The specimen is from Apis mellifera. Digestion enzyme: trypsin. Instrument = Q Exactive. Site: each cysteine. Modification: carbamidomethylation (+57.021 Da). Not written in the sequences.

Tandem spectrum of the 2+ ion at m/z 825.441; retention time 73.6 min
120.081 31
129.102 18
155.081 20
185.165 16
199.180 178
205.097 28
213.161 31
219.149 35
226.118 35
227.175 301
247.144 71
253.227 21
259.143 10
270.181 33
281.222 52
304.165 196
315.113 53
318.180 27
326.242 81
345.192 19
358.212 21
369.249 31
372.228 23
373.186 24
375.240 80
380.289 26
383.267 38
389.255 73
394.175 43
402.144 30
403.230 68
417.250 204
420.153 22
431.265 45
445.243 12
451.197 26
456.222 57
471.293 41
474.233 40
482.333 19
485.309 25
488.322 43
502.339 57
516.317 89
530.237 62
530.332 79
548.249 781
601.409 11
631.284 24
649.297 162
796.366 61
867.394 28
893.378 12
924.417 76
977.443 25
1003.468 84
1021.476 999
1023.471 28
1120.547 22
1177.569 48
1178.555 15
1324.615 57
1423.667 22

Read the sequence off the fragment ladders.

Precursor: m/z 825.441; charge: 2+; neutral mass: 1648.867 Da.

y series, reading in from the C-terminus, initial value water plus a proton (19.018):
y 394.175: +375.157 = a gap that this step does not resolve
y 451.197: +57.022 = G
y 548.249: +97.052 = P
y 649.297: +101.048 = T
y 796.366: +147.069 = F
y 867.394: +71.028 = A
y 924.417: +57.023 = G
y 1021.476: +97.059 = P
y 1120.547: +99.071 = V
y 1177.569: +57.022 = G
Last y -> MH+ (whole peptide): 472.31 = a gap that this step does not resolve

b series, N-terminal end first, starting from the mass of a proton (1.007):
b2 227.175: +226.168 = maybe L/I + L/I
b3 326.242: +99.067 = V
b5 530.332: +204.090 = a gap (could be F + G, in either order)

Across the two ladders, b 326.242 to the complement of y 1177.569: 147.07 = F

That gives (226.168 Da)VFGVPGAFTPG(375.157 Da); these steps do not settle the rest.

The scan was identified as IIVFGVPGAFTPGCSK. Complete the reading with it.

Gap 226.168 -> II (226.168)
Gap 375.157 -> C(cam)SK (375.158)
Its calculated mass is 1648.865 Da, and the precursor gives 1648.867.

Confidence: 99%
Annotated peaks:
1021.476  y10
548.249  y5
227.175  b2
417.250  internal IVFG
304.165  internal VFG
199.180  a2
649.297  y6
1003.468  y10-H2O
326.242  b3
530.332  b5
924.417  y9
247.144  internal VF
530.237  y5-H2O
796.366  y7
502.339  a5
315.113  internal PGC
1177.569  y12
394.175  y3
474.233  internal PGAFT
226.118  internal PGA
219.149  internal VF-CO
120.081  F immonium
213.161  internal IV
402.144  internal PGCS
867.394  y8
205.097  internal FG
451.197  y4
373.186  internal PGAF
631.284  y6-H2O
1120.547  y11
155.081  internal PG
129.102  y1-H2O
185.165  internal IV-CO